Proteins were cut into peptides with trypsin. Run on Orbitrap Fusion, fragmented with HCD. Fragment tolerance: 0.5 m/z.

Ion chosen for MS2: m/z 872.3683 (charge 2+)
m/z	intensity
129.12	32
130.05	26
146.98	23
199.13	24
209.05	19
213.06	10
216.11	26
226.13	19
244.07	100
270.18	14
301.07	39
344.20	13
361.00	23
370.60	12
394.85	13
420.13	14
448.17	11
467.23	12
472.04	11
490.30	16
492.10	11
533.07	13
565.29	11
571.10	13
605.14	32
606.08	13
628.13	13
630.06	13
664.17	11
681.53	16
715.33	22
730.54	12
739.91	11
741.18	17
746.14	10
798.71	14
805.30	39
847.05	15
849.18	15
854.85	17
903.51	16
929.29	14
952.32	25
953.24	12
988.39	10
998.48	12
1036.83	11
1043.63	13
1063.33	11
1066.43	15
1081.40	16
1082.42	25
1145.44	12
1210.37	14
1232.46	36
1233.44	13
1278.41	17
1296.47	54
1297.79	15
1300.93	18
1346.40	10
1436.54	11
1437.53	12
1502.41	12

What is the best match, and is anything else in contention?
NEGFSQEM[Oxidation]SLDEWR (prob. 99%)

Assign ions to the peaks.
{"y2+": 361.00, "y3+": 490.30, "y4+": 605.14, "y6+": 805.30, "y7+": 952.32, "y8+": 1081.40, "y10+": 1296.47, "b2+": 244.07, "b3+": 301.07, "b4+": 448.17, "y2-NH3+": 344.20, "y8-H2O+": 1063.33, "a2+": 216.11, "a4+": 420.13, "y4+ isotope": 606.08, "y7+ isotope": 953.24}